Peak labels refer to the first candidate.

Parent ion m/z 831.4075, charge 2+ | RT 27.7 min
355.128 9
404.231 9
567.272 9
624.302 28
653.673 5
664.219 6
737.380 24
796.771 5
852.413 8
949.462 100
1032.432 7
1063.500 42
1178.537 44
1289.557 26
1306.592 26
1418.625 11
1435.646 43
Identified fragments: 567.272 y5+ | 624.302 y6+ +G | 737.380 y7+ +L | 852.413 y8+ +D | 949.462 y9+ +P | 1063.500 y10+ +N | 1178.537 y11+ +D | 1306.592 y12+ +Q | 1435.646 y13+ +E | 1289.557 y12-NH3+ | 1418.625 y13-NH3+
Best match: LLEQDNPDLGYDAAK (very strong)
PTMs: none
Chemical formula: C72H112N18O27
Calculated monoisotopic mass: 1660.7944 Da
Bonds covered: 9 of 14
Observed mass: 1660.800 Da
Order taken from the database: Y11-K15

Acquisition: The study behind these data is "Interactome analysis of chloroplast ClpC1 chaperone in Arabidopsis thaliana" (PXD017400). The sample was prepared from Arabidopsis thaliana. Strep-Tactin XT affinity purification, SDS-PAGE, 6 gel slices per lane, in-gel trypsin digestion, nanoLC C18 100 min gradient, Q Exactive data-dependent MS/MS. For digestion, trypsin was used. The measurements were made on Q Exactive.